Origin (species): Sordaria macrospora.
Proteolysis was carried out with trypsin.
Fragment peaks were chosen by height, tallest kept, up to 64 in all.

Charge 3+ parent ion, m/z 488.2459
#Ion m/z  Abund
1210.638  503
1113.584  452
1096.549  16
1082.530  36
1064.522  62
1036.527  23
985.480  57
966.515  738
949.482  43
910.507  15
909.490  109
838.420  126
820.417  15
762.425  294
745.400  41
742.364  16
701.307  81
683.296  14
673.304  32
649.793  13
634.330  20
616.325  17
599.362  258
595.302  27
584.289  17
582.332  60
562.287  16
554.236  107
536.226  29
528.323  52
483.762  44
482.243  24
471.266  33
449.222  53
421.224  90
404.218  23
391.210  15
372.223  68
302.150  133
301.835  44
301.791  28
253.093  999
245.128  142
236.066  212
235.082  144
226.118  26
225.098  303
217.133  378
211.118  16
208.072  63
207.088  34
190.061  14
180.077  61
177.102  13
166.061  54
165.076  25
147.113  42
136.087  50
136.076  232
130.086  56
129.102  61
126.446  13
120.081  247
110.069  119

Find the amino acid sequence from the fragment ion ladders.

Neutral precursor mass: 1461.716 Da, from m/z 488.2459 at charge 3+.

y series | from C-terminus | start H2O + H+ (19.018):
y1 147.113: +128.095 = K
y3 372.223: +225.110 = a gap, perhaps P + Q
y4 528.323: +156.100 = R
y5 599.362: +71.039 = A
y6 762.425: +163.063 = Y
y7 909.490: +147.065 = F
y8 966.515: +57.025 = G
y9 1113.584: +147.069 = F
y10 1210.638: +97.054 = P
Delta mass, final y ion to intact peptide (MH+): 252.09 = a gap, perhaps D + H

With a proton (1.007) as the starting point, the b ladder from the N-terminus reads:
b2 253.093: +252.086 = a gap, perhaps D + H
b? 554.236: +301.143 = a gap, left open
b? 701.307: +147.071 = F

Putting the steps together: (252.086 Da)PFGFYAR(225.110 Da)K. This is not a full sequence.

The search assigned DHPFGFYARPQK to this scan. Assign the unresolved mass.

DH weighs 252.086, for the gap of 252.086.
PQ weighs 225.111, for the gap of 225.110.
Its calculated mass is 1461.715 Da, and the precursor gives 1461.716.

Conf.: very high
Peaks accounted for: Imm-F = 120.08, y1-H2O = 129.10, y1-NH3 = 130.09, Imm-Y = 136.08, y1 = 147.11, PF-CO internal = 217.13, a2 = 225.10, PQ internal = 226.12, b2-H2O = 235.08, PF internal = 245.13, b2 = 253.09, PFG internal = 302.15, y3 = 372.22, YAR internal = 391.21, y10^3+ = 404.22, prec-H2O^3+ = 482.24, y8^2+ = 483.76, y4 = 528.32, b5-H2O = 536.23, b5 = 554.24, y5-NH3 = 582.33, y5 = 599.36, b6-H2O = 683.30, b6 = 701.31, y6-NH3 = 745.40, y6 = 762.43, y7 = 909.49, y8-NH3 = 949.48, y8 = 966.52, y9-NH3 = 1096.55, y9 = 1113.58, y10 = 1210.64